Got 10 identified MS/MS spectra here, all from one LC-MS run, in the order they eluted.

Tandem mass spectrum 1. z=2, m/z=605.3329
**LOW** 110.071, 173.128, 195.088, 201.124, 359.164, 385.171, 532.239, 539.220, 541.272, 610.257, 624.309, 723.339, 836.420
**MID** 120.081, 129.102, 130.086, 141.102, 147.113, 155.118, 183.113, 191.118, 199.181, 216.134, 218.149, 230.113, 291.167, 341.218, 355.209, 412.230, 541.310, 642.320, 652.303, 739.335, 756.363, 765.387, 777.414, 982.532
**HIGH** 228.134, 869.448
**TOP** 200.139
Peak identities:
m/z 147.113: y1 +K
m/z 218.149: y2 +A
m/z 355.209: y3 +H
m/z 412.230: y4 +G
m/z 541.272: y5 +E
m/z 642.320: y6 +T
m/z 756.363: y7 +N
m/z 869.448: y8 +L
m/z 982.532: y9 +L
m/z 228.134: b2 +NI
m/z 341.218: b3 +L
m/z 129.102: y1-18
m/z 130.086: y1-17
m/z 201.124: y2-17
m/z 624.309: y6-18
m/z 739.335: y7-17
m/z 200.139: a2
m/z 195.088: internal-GH
m/z 110.071: imm. H
Peptide call: NILLNTEGHAK (high)
Modified residues: none | Bonds covered: 9 of 10 | Residues the ladder does not order: N1-I2

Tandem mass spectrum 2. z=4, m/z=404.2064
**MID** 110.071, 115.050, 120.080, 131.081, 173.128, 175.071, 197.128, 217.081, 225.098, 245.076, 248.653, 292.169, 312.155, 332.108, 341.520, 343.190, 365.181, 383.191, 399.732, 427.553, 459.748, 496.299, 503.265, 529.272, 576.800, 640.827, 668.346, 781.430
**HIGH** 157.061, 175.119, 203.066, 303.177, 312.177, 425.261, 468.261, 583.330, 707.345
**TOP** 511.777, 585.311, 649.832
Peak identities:
m/z 175.119: y1 +R
m/z 303.177: y2 +Q
m/z 529.272: y4 +PE
m/z 343.190: y5(2+) +R
m/z 399.732: y6(2+) +L
m/z 468.261: y7(2+) +H
m/z 511.777: y8(2+) +S
m/z 341.520: y8(3+)
m/z 585.311: y9(2+) +F
m/z 649.832: y10(2+) +E
m/z 707.345: y11(2+) +D
m/z 668.346: y5-17
m/z 781.430: y6-17
m/z 459.748: y7-17(2+)
m/z 503.265: y8-17(2+)
m/z 576.800: y9-17(2+)
m/z 640.827: y10-18(2+)
m/z 173.128: a2
m/z 175.071: internal-SD-28
m/z 203.066: internal-SD
m/z 217.081: internal-DE-28
m/z 225.098: internal-SH
m/z 245.076: internal-DE
m/z 332.108: internal-SDE
m/z 110.071: imm. H
m/z 120.080: imm. F
Peptide call: LSDEFSHLRPEQR (high)
Modified residues: none | Bonds covered: 10 of 12 | Protein: Structural maintenance of chromosomes protein 3 (SMC3, Q9UQE7) | Residues the ladder does not order: L1-S2, P10-E11

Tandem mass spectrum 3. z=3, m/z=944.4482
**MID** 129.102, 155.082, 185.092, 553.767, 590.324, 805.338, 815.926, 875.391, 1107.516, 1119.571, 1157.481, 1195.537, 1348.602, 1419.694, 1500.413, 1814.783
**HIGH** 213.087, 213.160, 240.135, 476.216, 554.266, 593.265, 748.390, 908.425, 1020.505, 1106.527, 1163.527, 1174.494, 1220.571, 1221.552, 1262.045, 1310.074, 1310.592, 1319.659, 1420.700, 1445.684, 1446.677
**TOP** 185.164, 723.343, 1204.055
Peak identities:
m/z 590.324: y5
m/z 748.390: y7 +SA
m/z 908.425: y8 +C(+57.02)
m/z 1106.527: y10 +PT
m/z 553.767: y10(2+)
m/z 1220.571: y12 +GG
m/z 1445.684: y15 +PGA
m/z 723.343: y15(2+)
m/z 1204.055: y25(2+)
m/z 1310.074: y27(2+) +PD
m/z 213.160: b2 +VL
m/z 1195.537: y25-17(2+)
m/z 185.164: a2
m/z 155.082: internal-GP
m/z 185.092: internal-SP
m/z 213.087: internal-PD
m/z 240.135: internal-PAA
m/z 593.265: internal-PAATHD
m/z 554.266: y10(2+) 13C
m/z 1446.677: y15 13C
Peptide call: VLPDPAATHDGPQSPGAGGPTC(+57.02)SATNLSR (fairly high)
Modified residues: carbamidomethylation on C22 | Bonds covered: 8 of 28 | Protein: Serine/threonine-protein kinase N1 (PKN1, Q16512) | Residues the ladder does not order: V1-L2, P3-D4, P5-S14, P15-A17, P20-T21, S23-A24, T25-R29

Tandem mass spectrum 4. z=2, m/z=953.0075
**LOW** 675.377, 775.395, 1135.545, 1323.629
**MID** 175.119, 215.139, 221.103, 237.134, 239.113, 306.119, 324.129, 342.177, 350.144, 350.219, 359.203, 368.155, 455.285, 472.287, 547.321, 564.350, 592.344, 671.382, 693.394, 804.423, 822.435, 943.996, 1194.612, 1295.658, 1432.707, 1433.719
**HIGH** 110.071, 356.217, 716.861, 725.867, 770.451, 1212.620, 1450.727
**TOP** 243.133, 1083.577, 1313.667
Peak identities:
m/z 175.119: y1 +R
m/z 359.203: y3 +PS
m/z 472.287: y4 +L
m/z 671.382: y6 +AQ
m/z 770.451: y7 +V
m/z 1083.577: y10 +PTD
m/z 1212.620: y11 +E
m/z 1313.667: y12 +T
m/z 1450.727: y13 +H
m/z 725.867: y13(2+)
m/z 775.395: y14(2+) +V
m/z 243.133: b2 +IE
m/z 356.217: b3 +L
m/z 455.285: b4 +V
m/z 592.344: b5 +H
m/z 693.394: b6 +T
m/z 822.435: b7 +E
m/z 1433.719: b13
m/z 342.177: y3-17
m/z 1194.612: y11-18
m/z 1295.658: y12-18
m/z 1432.707: y13-18
m/z 716.861: y13-18(2+)
m/z 675.377: b6-18
m/z 804.423: b7-18
m/z 215.139: a2
m/z 564.350: a5
m/z 943.996: p-18(2+)
m/z 221.103: internal-HT-18
m/z 237.134: internal-VH
m/z 239.113: internal-HT
m/z 350.144: internal-HTE-18
m/z 350.219: internal-LVH
m/z 368.155: internal-HTE
m/z 110.071: imm. H
Peptide call: IELVHTEPTDVAQLPSR (high)
Modified residues: none | Bonds covered: 11 of 16 | Protein: Twinfilin-2 (TWF2, Q6IBS0) | Residues the ladder does not order: I1-E2, P8-D10, A12-Q13, P15-S16

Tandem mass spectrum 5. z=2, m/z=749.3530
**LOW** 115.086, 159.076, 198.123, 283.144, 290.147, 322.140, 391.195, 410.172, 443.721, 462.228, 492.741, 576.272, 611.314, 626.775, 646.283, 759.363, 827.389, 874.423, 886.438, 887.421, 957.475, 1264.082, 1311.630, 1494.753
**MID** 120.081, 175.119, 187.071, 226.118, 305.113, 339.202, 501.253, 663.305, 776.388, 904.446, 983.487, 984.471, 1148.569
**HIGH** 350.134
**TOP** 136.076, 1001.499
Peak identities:
m/z 175.119: y1 +R
m/z 290.147: y2 +D
m/z 391.195: y3 +T
m/z 462.228: y4 +A
m/z 576.272: y5 +N
m/z 663.305: y6 +S
m/z 776.388: y7 +I
m/z 904.446: y8 +Q
m/z 1001.499: y9 +P
m/z 501.253: y9(2+)
m/z 1148.569: y10 +F
m/z 1311.630: y11 +Y
m/z 187.071: b2 +DA
m/z 350.134: b3 +Y
m/z 646.283: y6-17
m/z 759.363: y7-17
m/z 886.438: y8-18
m/z 887.421: y8-17
m/z 443.721: y8-18(2+)
m/z 983.487: y9-18
m/z 984.471: y9-17
m/z 492.741: y9-17(2+)
m/z 159.076: a2
m/z 322.140: a3
m/z 198.123: internal-PQ-28
m/z 226.118: internal-PQ
m/z 339.202: internal-PQI
m/z 611.314: internal-PQISNA
m/z 120.081: imm. F
m/z 136.076: imm. Y
Peptide call: DAYFPQISNATDR (high)
Modified residues: none | Bonds covered: 11 of 12 | Residues the ladder does not order: D1-A2

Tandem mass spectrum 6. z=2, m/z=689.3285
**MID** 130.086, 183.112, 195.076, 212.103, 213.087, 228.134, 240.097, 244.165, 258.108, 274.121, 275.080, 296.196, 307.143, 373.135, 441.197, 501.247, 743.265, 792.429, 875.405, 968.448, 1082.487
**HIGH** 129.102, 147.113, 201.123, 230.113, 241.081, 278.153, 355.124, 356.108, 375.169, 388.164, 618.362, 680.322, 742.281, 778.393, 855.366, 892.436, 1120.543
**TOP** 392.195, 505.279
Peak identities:
m/z 147.113: y1 +K
m/z 278.153: y2 +M
m/z 392.195: y3 +N
m/z 505.279: y4 +I
m/z 618.362: y5 +I
m/z 778.393: y6 +C(+57.02)
m/z 892.436: y7 +N
m/z 1120.543: y9 +DL
m/z 258.108: b2 +QE
m/z 373.135: b3 +D
m/z 129.102: y1-18
m/z 130.086: y1-17
m/z 375.169: y3-17
m/z 875.405: y7-17
m/z 240.097: b2-18
m/z 241.081: b2-17
m/z 355.124: b3-18
m/z 356.108: b3-17
m/z 742.281: b6-18
m/z 743.265: b6-17
m/z 855.366: b7-18
m/z 968.448: b8-18
m/z 1082.487: b9-18
m/z 230.113: a2
m/z 680.322: p-18(2+)
m/z 228.134: internal-LN
m/z 274.121: internal-C(+57.02)I
m/z 275.080: internal-NC(+57.02)
m/z 388.164: internal-LNC(+57.02)
m/z 501.247: internal-LNC(+57.02)I
Peptide call: QEDLNC(+57.02)IINMK (high)
Modified residues: carbamidomethylation on C6 | Bonds covered: 9 of 10 | Protein: Mitogen-activated protein kinase 3 (MAPK3, P27361) | Residues the ladder does not order: Q1-E2

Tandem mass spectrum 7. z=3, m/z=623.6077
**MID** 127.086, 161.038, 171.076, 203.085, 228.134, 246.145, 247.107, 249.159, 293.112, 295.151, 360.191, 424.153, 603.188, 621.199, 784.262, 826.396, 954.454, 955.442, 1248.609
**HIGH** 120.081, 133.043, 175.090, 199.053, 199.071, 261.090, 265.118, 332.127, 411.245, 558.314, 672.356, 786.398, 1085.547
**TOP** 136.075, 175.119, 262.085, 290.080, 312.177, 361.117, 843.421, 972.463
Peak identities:
m/z 175.119: y1 +R
m/z 312.177: y2 +H
m/z 411.245: y3 +V
m/z 558.314: y4 +F
m/z 672.356: y5 +N
m/z 786.398: y6 +N
m/z 843.421: y7 +G
m/z 972.463: y8 +E
m/z 1085.547: y9 +L
m/z 1248.609: y10 +Y
m/z 290.080: b2 +C(+57.02)E
m/z 361.117: b3 +A
m/z 621.199: b5 +ME
m/z 784.262: b6 +Y
m/z 295.151: y2-17
m/z 826.396: y7-17
m/z 954.454: y8-18
m/z 955.442: y8-17
m/z 603.188: b5-18
m/z 133.043: a1
m/z 262.085: a2
m/z 175.090: internal-AM-28
m/z 203.085: internal-AM
m/z 261.090: internal-ME
m/z 265.118: internal-EY-28
m/z 293.112: internal-EY
m/z 332.127: internal-EAM
m/z 424.153: internal-MEY
m/z 120.081: imm. F
m/z 136.075: imm. Y
Peptide call: C(+57.02)EAMEYLEGNNFVHR (high)
Modified residues: carbamidomethylation on C1 | Bonds covered: 12 of 14 | Protein: Tyrosine-protein kinase CSK (CSK, P41240) | Residues the ladder does not order: C1-E2, M4-E5

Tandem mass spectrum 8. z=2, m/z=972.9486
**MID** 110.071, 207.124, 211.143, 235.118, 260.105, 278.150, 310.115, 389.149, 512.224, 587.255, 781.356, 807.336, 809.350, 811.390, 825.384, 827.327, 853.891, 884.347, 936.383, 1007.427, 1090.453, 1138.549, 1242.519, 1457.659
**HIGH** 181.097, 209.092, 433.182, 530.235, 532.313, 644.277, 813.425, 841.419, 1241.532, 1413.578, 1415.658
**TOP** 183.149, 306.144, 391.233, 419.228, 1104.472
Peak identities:
m/z 433.182: y4
m/z 530.235: y5 +P
m/z 587.255: y6 +G
m/z 644.277: y7 +G
m/z 807.336: y8 +Y
m/z 936.383: y9 +E
m/z 1007.427: y10 +A
m/z 1104.472: y11 +P
m/z 1241.532: y12 +H
m/z 1413.578: y14 +GD
m/z 209.092: b2 +(-17.03)-QP
m/z 306.144: b3 +P
m/z 419.228: b4 +L
m/z 532.313: b5 +L
m/z 841.419: b8 +GDH
m/z 1138.549: b11 +PAE
m/z 1415.658: b14 +YGG
m/z 825.384: b16(2+) +PH
m/z 853.891: b17(2+) +G
m/z 181.097: a2
m/z 278.150: a3
m/z 391.233: a4
m/z 813.425: a8
m/z 183.149: internal-PL-28
m/z 207.124: internal-HP-28
m/z 211.143: internal-PL
m/z 235.118: internal-HP
m/z 310.115: internal-GDH
m/z 110.071: imm. H
Peptide call: (-17.03)-QPPLLGDHPAEYGGPHGGY (high)
Modified residues: cyclisation to pyroglutamate on the N-terminus | Bonds covered: 15 of 18 | Protein: Heterogeneous nuclear ribonucleoprotein L (HNRNPL, P14866) | Residues the ladder does not order: Q1-P2, G6-D7, G18-Y19

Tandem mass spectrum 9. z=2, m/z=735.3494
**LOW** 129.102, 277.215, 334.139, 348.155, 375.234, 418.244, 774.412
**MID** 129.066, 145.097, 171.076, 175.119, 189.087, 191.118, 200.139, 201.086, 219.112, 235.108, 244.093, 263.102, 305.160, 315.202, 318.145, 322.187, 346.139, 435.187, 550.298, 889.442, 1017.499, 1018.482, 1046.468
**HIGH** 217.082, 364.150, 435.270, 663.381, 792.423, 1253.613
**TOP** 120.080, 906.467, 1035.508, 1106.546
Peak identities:
m/z 175.119: y1 +R
m/z 322.187: y2 +F
m/z 435.270: y3 +L
m/z 550.298: y4 +D
m/z 663.381: y5 +L
m/z 792.423: y6 +E
m/z 906.467: y7 +N
m/z 1035.508: y8 +E
m/z 1106.546: y9 +A
m/z 1253.613: y10 +F
m/z 217.082: b2 +TD
m/z 364.150: b3 +F
m/z 435.187: b4 +A
m/z 305.160: y2-17
m/z 418.244: y3-17
m/z 774.412: y6-18
m/z 889.442: y7-17
m/z 1017.499: y8-18
m/z 1018.482: y8-17
m/z 346.139: b3-18
m/z 189.087: a2
m/z 191.118: internal-FA-28
m/z 201.086: internal-AE
m/z 219.112: internal-FA
m/z 235.108: internal-DF-28
m/z 244.093: internal-EN
m/z 263.102: internal-DF
m/z 334.139: internal-DFA
m/z 348.155: internal-FAE
m/z 120.080: imm. F
Peptide call: TDFAENELDLFR (high)
Modified residues: none | Bonds covered: 10 of 11 | Protein: Non-structural maintenance of chromosomes element 1 homolog (NSMCE1, Q8WV22) | Residues the ladder does not order: T1-D2

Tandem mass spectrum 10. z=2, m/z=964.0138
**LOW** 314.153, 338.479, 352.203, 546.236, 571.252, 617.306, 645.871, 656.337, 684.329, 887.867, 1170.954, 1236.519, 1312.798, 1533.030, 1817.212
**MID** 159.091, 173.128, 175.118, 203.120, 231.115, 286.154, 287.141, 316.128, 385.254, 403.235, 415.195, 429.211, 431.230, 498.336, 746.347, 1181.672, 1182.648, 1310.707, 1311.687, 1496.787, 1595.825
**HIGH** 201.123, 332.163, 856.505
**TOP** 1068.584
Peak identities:
m/z 175.118: y1 +R
m/z 385.254: y3 +PL
m/z 498.336: y4 +L
m/z 856.505: y8
m/z 1068.584: y10 +PD
m/z 1181.672: y11 +I
m/z 1310.707: y12 +E
m/z 1496.787: y13 +W
m/z 201.123: b2 +TV
m/z 332.163: b3 +M
m/z 431.230: b4 +V
m/z 617.306: b5 +W
m/z 746.347: b6 +E
m/z 314.153: b3-18
m/z 173.128: a2
m/z 403.235: a4
m/z 203.120: internal-VM-28
m/z 231.115: internal-VM
m/z 286.154: internal-VW
m/z 316.128: internal-WE
m/z 415.195: internal-VWE
m/z 429.211: internal-WEI
m/z 546.236: internal-MVWE
m/z 571.252: internal-PDGGLM
m/z 159.091: imm. W
Peptide call: TVMVWEIPDGGLMLPLR (high)
Modified residues: none | Bonds covered: 10 of 16 | Protein: Coronin-1A (CORO1A, P31146) | Residues the ladder does not order: T1-V2, P8-D9, G10-M13, P15-L16

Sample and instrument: Sample from Homo sapiens. Conditions of this sample: clinical group: histologically normal; time: adult; material: B cells; extract: basic reversed-phase peptide fractionation; method: basic reversed-phase fractionation, LTQ Orbitrap Elite; fraction: 07. Precursors were fragmented using HCD.